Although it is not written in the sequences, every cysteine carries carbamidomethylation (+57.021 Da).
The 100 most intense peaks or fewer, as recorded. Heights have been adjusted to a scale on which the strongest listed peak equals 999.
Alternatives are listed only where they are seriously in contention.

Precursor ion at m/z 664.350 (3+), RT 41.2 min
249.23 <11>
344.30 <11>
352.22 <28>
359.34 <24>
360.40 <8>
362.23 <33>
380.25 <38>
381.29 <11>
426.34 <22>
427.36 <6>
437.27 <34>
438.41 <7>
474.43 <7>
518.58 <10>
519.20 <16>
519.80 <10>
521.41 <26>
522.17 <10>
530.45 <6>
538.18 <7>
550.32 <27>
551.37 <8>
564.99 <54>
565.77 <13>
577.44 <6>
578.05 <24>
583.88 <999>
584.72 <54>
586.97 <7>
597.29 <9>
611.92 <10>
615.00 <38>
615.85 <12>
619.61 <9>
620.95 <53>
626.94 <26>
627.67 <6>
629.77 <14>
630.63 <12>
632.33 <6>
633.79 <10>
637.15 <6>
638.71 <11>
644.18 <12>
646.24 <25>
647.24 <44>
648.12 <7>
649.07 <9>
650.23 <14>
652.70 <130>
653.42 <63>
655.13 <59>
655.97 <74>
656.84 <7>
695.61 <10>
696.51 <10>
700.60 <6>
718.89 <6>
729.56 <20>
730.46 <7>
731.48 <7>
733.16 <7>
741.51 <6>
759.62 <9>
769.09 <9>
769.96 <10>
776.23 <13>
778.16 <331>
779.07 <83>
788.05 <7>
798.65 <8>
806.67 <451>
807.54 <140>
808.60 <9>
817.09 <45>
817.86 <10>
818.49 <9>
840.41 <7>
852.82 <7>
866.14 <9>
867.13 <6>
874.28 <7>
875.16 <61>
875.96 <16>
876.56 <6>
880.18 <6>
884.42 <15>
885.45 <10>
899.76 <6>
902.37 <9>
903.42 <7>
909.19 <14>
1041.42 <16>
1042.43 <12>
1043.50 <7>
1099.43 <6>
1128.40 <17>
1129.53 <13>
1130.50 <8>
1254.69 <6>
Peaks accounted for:
352.22 → a3
359.34 → y3
360.40 → y3 isotope
362.23 → b3-H2O
437.27 → b4
438.41 → b4 isotope
583.88 → y16(3+)
626.94 → y17(3+)
729.56 → y13(2+)
778.16 → y14(2+)
806.67 → y15(2+)
817.09 → b15(2+)
875.16 → y16(2+)
Proposed peptide: LEHGPPTQATVTREDAIR (prob. 90%)
Molecular formula: C84H139N27O29
Cleavages seen: 6 of 17
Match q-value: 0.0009
Precursor neutral mass: 1990.028 Da

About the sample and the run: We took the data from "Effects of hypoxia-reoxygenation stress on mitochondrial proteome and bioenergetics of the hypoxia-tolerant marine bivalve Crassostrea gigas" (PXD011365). Derived from Magallana gigas. Proteolytic enzyme: trypsin. Note that fragmentation was by CID. Fragment tolerance: 0.5 m/z.